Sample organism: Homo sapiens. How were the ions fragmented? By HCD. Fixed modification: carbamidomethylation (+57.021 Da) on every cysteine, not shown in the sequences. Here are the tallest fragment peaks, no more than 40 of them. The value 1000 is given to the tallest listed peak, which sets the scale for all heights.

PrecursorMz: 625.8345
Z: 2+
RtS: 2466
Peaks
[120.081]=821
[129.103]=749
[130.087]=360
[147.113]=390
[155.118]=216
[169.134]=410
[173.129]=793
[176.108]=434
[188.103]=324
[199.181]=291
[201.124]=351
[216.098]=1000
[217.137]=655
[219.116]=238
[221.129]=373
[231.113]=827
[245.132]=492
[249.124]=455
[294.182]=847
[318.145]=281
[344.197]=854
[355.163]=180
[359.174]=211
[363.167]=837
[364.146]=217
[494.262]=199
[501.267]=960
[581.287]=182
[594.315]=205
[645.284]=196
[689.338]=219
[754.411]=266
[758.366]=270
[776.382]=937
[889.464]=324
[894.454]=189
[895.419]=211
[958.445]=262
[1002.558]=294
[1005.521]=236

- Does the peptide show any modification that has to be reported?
  No, none to report.

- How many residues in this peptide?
  Length: 11 residues.

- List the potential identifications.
  FTLISSTPQEK
Estimated confidence: very high, 99%

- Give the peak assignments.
  501.267  y4
776.382  y7
344.197  b3-H2O
231.113  b2-H2O
120.081  imm. F
173.129  internal IS-CO
129.103  y1-H2O
249.124  b2
147.113  y1
221.129  a2
130.087  y1-NH3
201.124  internal IS
889.464  y8
758.366  y7-H2O
355.163  internal PQE

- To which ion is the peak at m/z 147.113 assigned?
  Identity of m/z 147.113: y1 - the last residue (K), charge 1+.

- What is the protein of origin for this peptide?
  Alsin (ALS2, Q96Q42), residues 983 to 993.

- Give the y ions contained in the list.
  y1, y4, y7 and y8.